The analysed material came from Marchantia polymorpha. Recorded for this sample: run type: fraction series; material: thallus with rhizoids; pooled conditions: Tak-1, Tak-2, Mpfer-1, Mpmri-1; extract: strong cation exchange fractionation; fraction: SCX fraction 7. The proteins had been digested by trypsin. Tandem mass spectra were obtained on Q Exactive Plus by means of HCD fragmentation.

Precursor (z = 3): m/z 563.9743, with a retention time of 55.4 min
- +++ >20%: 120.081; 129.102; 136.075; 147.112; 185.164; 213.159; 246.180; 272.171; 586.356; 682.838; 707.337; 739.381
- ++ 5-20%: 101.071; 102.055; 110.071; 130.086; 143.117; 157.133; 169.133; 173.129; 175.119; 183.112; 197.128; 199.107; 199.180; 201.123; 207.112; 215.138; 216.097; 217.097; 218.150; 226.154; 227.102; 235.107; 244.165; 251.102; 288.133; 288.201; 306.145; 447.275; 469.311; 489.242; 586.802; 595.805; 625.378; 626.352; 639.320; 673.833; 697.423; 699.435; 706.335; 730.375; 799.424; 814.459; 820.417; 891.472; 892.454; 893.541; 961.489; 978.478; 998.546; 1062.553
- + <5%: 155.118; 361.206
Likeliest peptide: VILSSQTM[Oxidation]DIPKDVK [0.99]
Molecular formula: C73H128N18O25S; Calculated mass: 1688.9019 Da; Explained intensity: 53%; Protein match: Large ribosomal subunit protein uL6 alpha-beta domain-containing protein (AXG93_1913s1940, A0A176WLA8); Organism: Marchantia polymorpha; Precursor neutral mass: 1688.901 Da; Residues whose order the peaks leave open: V1-I2, P11-K12
Fragment assignments: 147.11: y1, 246.18: y2, 361.21: y3, 586.36: y5, 699.44: y6, 814.46: y7, 961.49: y8, 1062.55: y9, 595.81: y10(2+), 639.32: y11(2+), 682.84: y12(2+), 739.38: y13(2+), 213.16: b2, 129.10: y1-H2O, 130.09: y1-NH3, 998.55: y9-CH4SO, 586.80: y10-H2O(2+), 673.83: y12-H2O(2+), 730.38: y13-H2O(2+), 185.16: a2, 173.13: int. LS-CO, 183.11: int. LS-H2O, 201.12: int. LS, 216.10: int. SQ, 226.15: int. PK, 101.07: Imm-Q